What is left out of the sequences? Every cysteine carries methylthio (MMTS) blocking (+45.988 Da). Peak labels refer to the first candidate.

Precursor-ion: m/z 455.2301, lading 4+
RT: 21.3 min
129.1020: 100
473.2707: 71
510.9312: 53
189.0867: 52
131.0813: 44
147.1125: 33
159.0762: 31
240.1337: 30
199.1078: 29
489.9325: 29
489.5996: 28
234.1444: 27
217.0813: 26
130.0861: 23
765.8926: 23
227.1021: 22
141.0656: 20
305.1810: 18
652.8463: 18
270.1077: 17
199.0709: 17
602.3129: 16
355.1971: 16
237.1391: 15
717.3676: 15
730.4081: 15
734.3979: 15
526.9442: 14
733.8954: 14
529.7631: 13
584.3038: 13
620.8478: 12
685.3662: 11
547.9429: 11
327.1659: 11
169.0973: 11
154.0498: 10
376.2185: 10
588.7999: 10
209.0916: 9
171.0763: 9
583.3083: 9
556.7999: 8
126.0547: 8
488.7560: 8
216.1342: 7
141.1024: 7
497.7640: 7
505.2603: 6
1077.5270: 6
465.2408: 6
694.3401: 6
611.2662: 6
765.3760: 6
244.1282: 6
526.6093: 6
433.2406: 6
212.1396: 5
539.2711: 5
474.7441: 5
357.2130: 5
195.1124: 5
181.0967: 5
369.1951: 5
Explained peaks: 147.1125 y(1)+ +K, 234.1444 y(2)+ +S, 305.1810 y(3)+ +A, 376.2185 y(4)+ +A, 473.2707 y(5)+ +P, 237.1391 y(5)++, 602.3129 y(6)+ +E, 730.4081 y(7)+ +K, 474.7441 y(9)++ +AM[Oxidation], 1077.5270 y(10)+ +E, 588.7999 y(11)++ +V, 652.8463 y(12)++ +K, 717.3676 y(13)++ +E, 765.8926 y(14)++ +P, 510.9312 y(14)+++, 159.0762 b(2)+ +AS, 129.1020 y(1)-H2O+, 130.0861 y(1)-NH3+, 216.1342 y(2)-H2O+, 584.3038 y(6)-H2O+, 556.7999 y(11)-CH4SO++, 620.8478 y(12)-CH4SO++, 685.3662 y(13)-CH4SO++, 733.8954 y(14)-CH4SO++, 141.0656 b(2)-H2O+, 270.1077 b(3)-H2O+, 131.0813 a(2)+, 141.1024 internal-PA-CO, 169.0973 internal-PA, 189.0867 internal-SE-CO, 199.0709 internal-SE-H2O, 199.1078 internal-EP-CO, 209.0916 internal-EP-H2O, 217.0813 internal-SE, 227.1021 internal-EP, 240.1337 internal-PAA, 327.1659 internal-PAAS, 355.1971 internal-PEK, 357.2130 internal-EKV, 583.3083 internal-PEKVE, 734.3979 y(14)-CH4SO++ isotope
Proposed peptides: {"ASEPEKVEAM[Oxidation]KEPAASK": 0.99}
PTMs: oxidation on M10; Matched intensity: 81%; Cleavages seen: 14 of 16; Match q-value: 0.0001; Species: Marchantia polymorpha; Residues the ladder does not order: A1-S2, A9-M10

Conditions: Material from Marchantia polymorpha was analysed. Protease used: trypsin. Spectra from Orbitrap Exploris 480, fragmentation method HCD.